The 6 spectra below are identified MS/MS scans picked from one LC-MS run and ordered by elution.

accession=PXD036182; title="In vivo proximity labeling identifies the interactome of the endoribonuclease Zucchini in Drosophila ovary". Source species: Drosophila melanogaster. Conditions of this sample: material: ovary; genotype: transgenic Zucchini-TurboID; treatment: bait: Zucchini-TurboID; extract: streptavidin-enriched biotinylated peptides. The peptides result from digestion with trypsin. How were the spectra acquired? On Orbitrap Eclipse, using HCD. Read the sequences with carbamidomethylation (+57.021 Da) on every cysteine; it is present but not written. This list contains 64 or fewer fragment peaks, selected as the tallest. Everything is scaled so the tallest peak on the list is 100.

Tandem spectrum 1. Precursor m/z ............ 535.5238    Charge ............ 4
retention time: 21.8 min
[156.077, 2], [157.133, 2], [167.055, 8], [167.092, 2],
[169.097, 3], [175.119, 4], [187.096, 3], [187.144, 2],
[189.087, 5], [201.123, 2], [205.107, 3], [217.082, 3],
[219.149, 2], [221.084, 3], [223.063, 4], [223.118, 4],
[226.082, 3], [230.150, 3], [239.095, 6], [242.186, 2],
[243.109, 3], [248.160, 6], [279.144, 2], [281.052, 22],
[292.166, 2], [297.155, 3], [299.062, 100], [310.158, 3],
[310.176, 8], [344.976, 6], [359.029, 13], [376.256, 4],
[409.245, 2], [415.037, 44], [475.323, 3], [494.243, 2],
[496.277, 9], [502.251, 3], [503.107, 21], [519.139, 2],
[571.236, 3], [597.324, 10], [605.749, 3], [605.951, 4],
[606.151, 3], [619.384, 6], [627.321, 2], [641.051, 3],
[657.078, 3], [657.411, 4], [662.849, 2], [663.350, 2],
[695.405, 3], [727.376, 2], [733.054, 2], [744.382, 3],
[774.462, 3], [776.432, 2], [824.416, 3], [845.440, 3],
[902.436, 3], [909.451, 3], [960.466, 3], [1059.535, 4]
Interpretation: NQQTTIEHKVDTFTSVYK
Confidence in the match: 90%
Assignments:
[156.077, 2] "?", [157.133, 2] "?", [167.055, 8] "?", [167.092, 2] "?",
[169.097, 3] "?", [175.119, 4] "?", [187.096, 3] "?", [187.144, 2] "?",
[189.087, 5] "?", [201.123, 2] "?", [205.107, 3] "?", [217.082, 3] "?",
[219.149, 2] "?", [221.084, 3] "?", [223.063, 4] "?", [223.118, 4] "?",
[226.082, 3] "b2-NH3", [230.150, 3] "?", [239.095, 6] "?", [242.186, 2] "?",
[243.109, 3] "b2", [248.160, 6] "?", [279.144, 2] "?", [281.052, 22] "?",
[292.166, 2] "y2-H2O", [297.155, 3] "?", [299.062, 100] "?", [310.158, 3] "?",
[310.176, 8] "y2", [344.976, 6] "?", [359.029, 13] "?", [376.256, 4] "?",
[409.245, 2] "y3", [415.037, 44] "?", [475.323, 3] "?", [494.243, 2] "?",
[496.277, 9] "y4", [502.251, 3] "?", [503.107, 21] "?", [519.139, 2] "?",
[571.236, 3] "?", [597.324, 10] "y5", [605.749, 3] "?", [605.951, 4] "?",
[606.151, 3] "?", [619.384, 6] "?", [627.321, 2] "?", [641.051, 3] "?",
[657.078, 3] "?", [657.411, 4] "?", [662.849, 2] "y11²⁺", [663.350, 2] "y11²⁺ iso1",
[695.405, 3] "?", [727.376, 2] "y12²⁺", [733.054, 2] "?", [744.382, 3] "?",
[774.462, 3] "?", [776.432, 2] "?", [824.416, 3] "?", [845.440, 3] "y7",
[902.436, 3] "?", [909.451, 3] "?", [960.466, 3] "y8", [1059.535, 4] "y9"

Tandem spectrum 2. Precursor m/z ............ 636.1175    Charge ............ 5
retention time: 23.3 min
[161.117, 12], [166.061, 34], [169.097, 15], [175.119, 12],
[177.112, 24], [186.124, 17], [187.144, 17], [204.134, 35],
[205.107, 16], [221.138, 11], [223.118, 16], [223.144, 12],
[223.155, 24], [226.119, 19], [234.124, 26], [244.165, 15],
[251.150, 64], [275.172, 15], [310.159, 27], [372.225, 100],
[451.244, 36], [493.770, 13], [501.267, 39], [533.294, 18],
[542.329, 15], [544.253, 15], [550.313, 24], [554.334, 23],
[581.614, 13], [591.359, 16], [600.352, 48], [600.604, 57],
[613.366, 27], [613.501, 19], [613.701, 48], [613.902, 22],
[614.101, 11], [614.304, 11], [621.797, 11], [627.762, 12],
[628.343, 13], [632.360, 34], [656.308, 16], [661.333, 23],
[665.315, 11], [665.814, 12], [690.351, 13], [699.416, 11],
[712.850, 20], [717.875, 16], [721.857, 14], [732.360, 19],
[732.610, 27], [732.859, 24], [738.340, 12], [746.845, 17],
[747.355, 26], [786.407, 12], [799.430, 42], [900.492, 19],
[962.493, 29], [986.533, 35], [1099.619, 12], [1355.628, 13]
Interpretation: IHNEERAFGSTLSYHIACKYGEAGLPAGK
Confidence in the match: 90%
Assignments:
[161.117, 12] "?", [166.061, 34] "?", [169.097, 15] "?", [175.119, 12] "?",
[177.112, 24] "?", [186.124, 17] "y2-H2O", [187.144, 17] "?", [204.134, 35] "y2",
[205.107, 16] "?", [221.138, 11] "?", [223.118, 16] "?", [223.144, 12] "?",
[223.155, 24] "a2", [226.119, 19] "int(PAG)", [234.124, 26] "?", [244.165, 15] "?",
[251.150, 64] "b2", [275.172, 15] "y3", [310.159, 27] "?", [372.225, 100] "y4",
[451.244, 36] "?", [493.770, 13] "?", [501.267, 39] "?", [533.294, 18] "?",
[542.329, 15] "y6", [544.253, 15] "?", [550.313, 24] "?", [554.334, 23] "?",
[581.614, 13] "b15³⁺", [591.359, 16] "?", [600.352, 48] "?", [600.604, 57] "?",
[613.366, 27] "y7", [613.501, 19] "y28⁵⁺", [613.701, 48] "y28⁵⁺ iso1", [613.902, 22] "y28⁵⁺ iso2",
[614.101, 11] "y28⁵⁺ iso3", [614.304, 11] "?", [621.797, 11] "b11²⁺", [627.762, 12] "?",
[628.343, 13] "?", [632.360, 34] "?", [656.308, 16] "?", [661.333, 23] "y13²⁺",
[665.315, 11] "?", [665.814, 12] "?", [690.351, 13] "?", [699.416, 11] "?",
[712.850, 20] "b13-H2O²⁺", [717.875, 16] "y14²⁺", [721.857, 14] "b13²⁺", [732.360, 19] "?",
[732.610, 27] "?", [732.859, 24] "?", [738.340, 12] "?", [746.845, 17] "?",
[747.355, 26] "?", [786.407, 12] "y15²⁺", [799.430, 42] "y9", [900.492, 19] "?",
[962.493, 29] "y10", [986.533, 35] "?", [1099.619, 12] "?", [1355.628, 13] "?"

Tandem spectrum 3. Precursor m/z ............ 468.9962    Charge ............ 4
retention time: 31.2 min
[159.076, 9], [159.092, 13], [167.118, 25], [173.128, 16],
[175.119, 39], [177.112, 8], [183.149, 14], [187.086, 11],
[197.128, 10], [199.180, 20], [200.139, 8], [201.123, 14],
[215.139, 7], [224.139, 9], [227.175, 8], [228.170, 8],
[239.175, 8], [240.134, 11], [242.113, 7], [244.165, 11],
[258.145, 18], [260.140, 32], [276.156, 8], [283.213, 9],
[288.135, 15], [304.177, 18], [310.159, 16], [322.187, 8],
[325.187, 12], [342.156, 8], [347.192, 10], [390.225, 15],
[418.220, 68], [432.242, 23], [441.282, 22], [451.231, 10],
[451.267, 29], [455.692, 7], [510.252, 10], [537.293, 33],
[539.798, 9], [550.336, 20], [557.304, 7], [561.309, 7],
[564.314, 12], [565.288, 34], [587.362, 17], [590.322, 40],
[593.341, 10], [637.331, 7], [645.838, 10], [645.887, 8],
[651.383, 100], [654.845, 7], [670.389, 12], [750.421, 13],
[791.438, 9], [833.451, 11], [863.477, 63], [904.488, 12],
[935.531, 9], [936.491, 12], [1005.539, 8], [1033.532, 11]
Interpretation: RFNFETGRIELYAEK
Confidence in the match: 99%
Assignments:
[159.076, 9] "?", [159.092, 13] "?", [167.118, 25] "?", [173.128, 16] "?",
[175.119, 39] "?", [177.112, 8] "?", [183.149, 14] "?", [187.086, 11] "?",
[197.128, 10] "?", [199.180, 20] "?", [200.139, 8] "?", [201.123, 14] "?",
[215.139, 7] "?", [224.139, 9] "?", [227.175, 8] "?", [228.170, 8] "?",
[239.175, 8] "?", [240.134, 11] "?", [242.113, 7] "?", [244.165, 11] "?",
[258.145, 18] "y2-H2O", [260.140, 32] "?", [276.156, 8] "y2", [283.213, 9] "?",
[288.135, 15] "?", [304.177, 18] "b2", [310.159, 16] "?", [322.187, 8] "?",
[325.187, 12] "?", [342.156, 8] "?", [347.192, 10] "y3", [390.225, 15] "a3",
[418.220, 68] "b3", [432.242, 23] "?", [441.282, 22] "?", [451.231, 10] "?",
[451.267, 29] "?", [455.692, 7] "?", [510.252, 10] "y4", [537.293, 33] "a4",
[539.798, 9] "y9²⁺", [550.336, 20] "?", [557.304, 7] "?", [561.309, 7] "?",
[564.314, 12] "?", [565.288, 34] "b4", [587.362, 17] "?", [590.322, 40] "y10²⁺",
[593.341, 10] "?", [637.331, 7] "?", [645.838, 10] "y11-H2O²⁺", [645.887, 8] "?",
[651.383, 100] "?", [654.845, 7] "y11²⁺", [670.389, 12] "?", [750.421, 13] "?",
[791.438, 9] "?", [833.451, 11] "?", [863.477, 63] "?", [904.488, 12] "?",
[935.531, 9] "?", [936.491, 12] "?", [1005.539, 8] "?", [1033.532, 11] "?"

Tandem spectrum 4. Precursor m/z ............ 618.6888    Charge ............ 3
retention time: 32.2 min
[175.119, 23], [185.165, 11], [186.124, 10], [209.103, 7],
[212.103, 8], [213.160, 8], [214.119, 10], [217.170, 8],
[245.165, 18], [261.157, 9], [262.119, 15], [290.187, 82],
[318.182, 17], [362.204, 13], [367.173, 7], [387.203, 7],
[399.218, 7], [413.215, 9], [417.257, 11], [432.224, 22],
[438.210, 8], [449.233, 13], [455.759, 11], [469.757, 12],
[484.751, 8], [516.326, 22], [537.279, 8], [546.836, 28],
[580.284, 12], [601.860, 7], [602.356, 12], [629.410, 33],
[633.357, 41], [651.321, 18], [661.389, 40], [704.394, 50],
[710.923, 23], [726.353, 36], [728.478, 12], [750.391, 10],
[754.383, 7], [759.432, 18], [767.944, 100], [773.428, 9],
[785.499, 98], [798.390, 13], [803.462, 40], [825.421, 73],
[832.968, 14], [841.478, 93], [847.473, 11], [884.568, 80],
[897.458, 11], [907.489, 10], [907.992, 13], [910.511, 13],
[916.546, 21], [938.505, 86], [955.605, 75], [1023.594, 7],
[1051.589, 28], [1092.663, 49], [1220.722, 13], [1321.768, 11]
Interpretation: ASPRQADVIIVAGTLTNK
Confidence in the match: 85%
Also possible: something else - 15%
Assignments:
[175.119, 23] "?", [185.165, 11] "?", [186.124, 10] "?", [209.103, 7] "?",
[212.103, 8] "?", [213.160, 8] "?", [214.119, 10] "?", [217.170, 8] "?",
[245.165, 18] "?", [261.157, 9] "y2", [262.119, 15] "?", [290.187, 82] "?",
[318.182, 17] "?", [362.204, 13] "y3", [367.173, 7] "?", [387.203, 7] "?",
[399.218, 7] "?", [413.215, 9] "b8²⁺", [417.257, 11] "?", [432.224, 22] "?",
[438.210, 8] "?", [449.233, 13] "?", [455.759, 11] "?", [469.757, 12] "b9²⁺",
[484.751, 8] "?", [516.326, 22] "?", [537.279, 8] "?", [546.836, 28] "?",
[580.284, 12] "?", [601.860, 7] "?", [602.356, 12] "?", [629.410, 33] "?",
[633.357, 41] "y6", [651.321, 18] "?", [661.389, 40] "?", [704.394, 50] "y7",
[710.923, 23] "?", [726.353, 36] "b7", [728.478, 12] "?", [750.391, 10] "?",
[754.383, 7] "?", [759.432, 18] "?", [767.944, 100] "?", [773.428, 9] "?",
[785.499, 98] "?", [798.390, 13] "?", [803.462, 40] "y8", [825.421, 73] "b8",
[832.968, 14] "?", [841.478, 93] "?", [847.473, 11] "?", [884.568, 80] "?",
[897.458, 11] "?", [907.489, 10] "?", [907.992, 13] "?", [910.511, 13] "a9",
[916.546, 21] "y9", [938.505, 86] "b9", [955.605, 75] "?", [1023.594, 7] "a10",
[1051.589, 28] "b10", [1092.663, 49] "?", [1220.722, 13] "?", [1321.768, 11] "?"

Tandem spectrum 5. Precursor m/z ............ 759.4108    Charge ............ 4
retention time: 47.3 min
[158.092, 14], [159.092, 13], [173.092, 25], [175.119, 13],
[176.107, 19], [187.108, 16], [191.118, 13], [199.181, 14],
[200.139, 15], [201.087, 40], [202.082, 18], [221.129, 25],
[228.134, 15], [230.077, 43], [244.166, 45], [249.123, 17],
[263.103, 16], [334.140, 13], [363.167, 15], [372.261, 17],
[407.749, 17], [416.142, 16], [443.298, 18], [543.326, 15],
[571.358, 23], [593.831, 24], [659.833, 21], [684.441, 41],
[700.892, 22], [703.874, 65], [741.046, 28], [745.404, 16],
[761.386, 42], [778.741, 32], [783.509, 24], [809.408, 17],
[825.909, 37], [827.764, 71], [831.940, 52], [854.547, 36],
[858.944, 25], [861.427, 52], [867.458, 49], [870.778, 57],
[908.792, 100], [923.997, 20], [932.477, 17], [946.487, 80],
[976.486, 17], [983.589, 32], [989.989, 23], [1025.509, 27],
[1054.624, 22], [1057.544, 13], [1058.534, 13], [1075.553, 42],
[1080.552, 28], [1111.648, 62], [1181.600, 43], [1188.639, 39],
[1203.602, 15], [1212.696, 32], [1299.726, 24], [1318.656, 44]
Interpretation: FTNLNGNKSVLIAFDTSTGAEAVLQAKPK
Confidence in the match: 99%
Assignments:
[158.092, 14] "?", [159.092, 13] "?", [173.092, 25] "?", [175.119, 13] "?",
[176.107, 19] "?", [187.108, 16] "?", [191.118, 13] "?", [199.181, 14] "?",
[200.139, 15] "?", [201.087, 40] "?", [202.082, 18] "?", [221.129, 25] "a2",
[228.134, 15] "?", [230.077, 43] "?", [244.166, 45] "y2", [249.123, 17] "b2",
[263.103, 16] "?", [334.140, 13] "int(AFD)", [363.167, 15] "b3", [372.261, 17] "y3",
[407.749, 17] "?", [416.142, 16] "?", [443.298, 18] "y4", [543.326, 15] "?",
[571.358, 23] "y5", [593.831, 24] "?", [659.833, 21] "?", [684.441, 41] "y6",
[700.892, 22] "y14²⁺", [703.874, 65] "?", [741.046, 28] "?", [745.404, 16] "?",
[761.386, 42] "?", [778.741, 32] "?", [783.509, 24] "y7", [809.408, 17] "?",
[825.909, 37] "?", [827.764, 71] "?", [831.940, 52] "y16²⁺", [854.547, 36] "y8",
[858.944, 25] "y17-NH3²⁺", [861.427, 52] "?", [867.458, 49] "y17²⁺", [870.778, 57] "?",
[908.792, 100] "?", [923.997, 20] "y18²⁺", [932.477, 17] "?", [946.487, 80] "?",
[976.486, 17] "b9", [983.589, 32] "y9", [989.989, 23] "?", [1025.509, 27] "?",
[1054.624, 22] "y10", [1057.544, 13] "b10-H2O", [1058.534, 13] "b10-NH3", [1075.553, 42] "b10",
[1080.552, 28] "?", [1111.648, 62] "y11", [1181.600, 43] "?", [1188.639, 39] "b11",
[1203.602, 15] "?", [1212.696, 32] "y12", [1299.726, 24] "y13", [1318.656, 44] "?"

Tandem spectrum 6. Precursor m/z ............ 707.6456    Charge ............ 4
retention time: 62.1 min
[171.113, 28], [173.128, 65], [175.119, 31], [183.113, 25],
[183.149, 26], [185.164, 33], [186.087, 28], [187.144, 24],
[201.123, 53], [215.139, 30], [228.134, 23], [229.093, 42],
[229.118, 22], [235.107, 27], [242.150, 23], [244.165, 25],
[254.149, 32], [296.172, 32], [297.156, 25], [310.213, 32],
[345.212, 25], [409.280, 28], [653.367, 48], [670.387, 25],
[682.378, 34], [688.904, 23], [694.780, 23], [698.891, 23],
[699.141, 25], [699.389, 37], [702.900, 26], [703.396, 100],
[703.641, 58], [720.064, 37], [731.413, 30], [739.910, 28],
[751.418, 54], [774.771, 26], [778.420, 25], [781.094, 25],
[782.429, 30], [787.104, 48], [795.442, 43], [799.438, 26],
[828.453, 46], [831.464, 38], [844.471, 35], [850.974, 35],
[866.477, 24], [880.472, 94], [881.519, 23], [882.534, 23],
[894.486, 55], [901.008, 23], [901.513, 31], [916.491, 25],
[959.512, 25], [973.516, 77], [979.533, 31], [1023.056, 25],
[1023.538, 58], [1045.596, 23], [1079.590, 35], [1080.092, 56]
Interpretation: GNGIKTVLVNMAEVARAIGRPATYPTK
Confidence in the match: 90%
Assignments:
[171.113, 28] "?", [173.128, 65] "?", [175.119, 31] "?", [183.113, 25] "?",
[183.149, 26] "?", [185.164, 33] "?", [186.087, 28] "?", [187.144, 24] "?",
[201.123, 53] "?", [215.139, 30] "?", [228.134, 23] "?", [229.093, 42] "b3",
[229.118, 22] "?", [235.107, 27] "?", [242.150, 23] "int(AIG)", [244.165, 25] "?",
[254.149, 32] "?", [296.172, 32] "?", [297.156, 25] "?", [310.213, 32] "?",
[345.212, 25] "y3", [409.280, 28] "?", [653.367, 48] "b7-NH3", [670.387, 25] "b7",
[682.378, 34] "?", [688.904, 23] "?", [694.780, 23] "?", [698.891, 23] "?",
[699.141, 25] "?", [699.389, 37] "?", [702.900, 26] "?", [703.396, 100] "?",
[703.641, 58] "?", [720.064, 37] "y20³⁺", [731.413, 30] "?", [739.910, 28] "?",
[751.418, 54] "?", [774.771, 26] "?", [778.420, 25] "?", [781.094, 25] "?",
[782.429, 30] "?", [787.104, 48] "?", [795.442, 43] "?", [799.438, 26] "?",
[828.453, 46] "b24³⁺", [831.464, 38] "?", [844.471, 35] "?", [850.974, 35] "y16²⁺",
[866.477, 24] "?", [880.472, 94] "?", [881.519, 23] "?", [882.534, 23] "b9",
[894.486, 55] "b26³⁺", [901.008, 23] "?", [901.513, 31] "?", [916.491, 25] "y17²⁺",
[959.512, 25] "?", [973.516, 77] "y18²⁺", [979.533, 31] "?", [1023.056, 25] "y19²⁺",
[1023.538, 58] "?", [1045.596, 23] "?", [1079.590, 35] "y20²⁺", [1080.092, 56] "y20²⁺ iso1"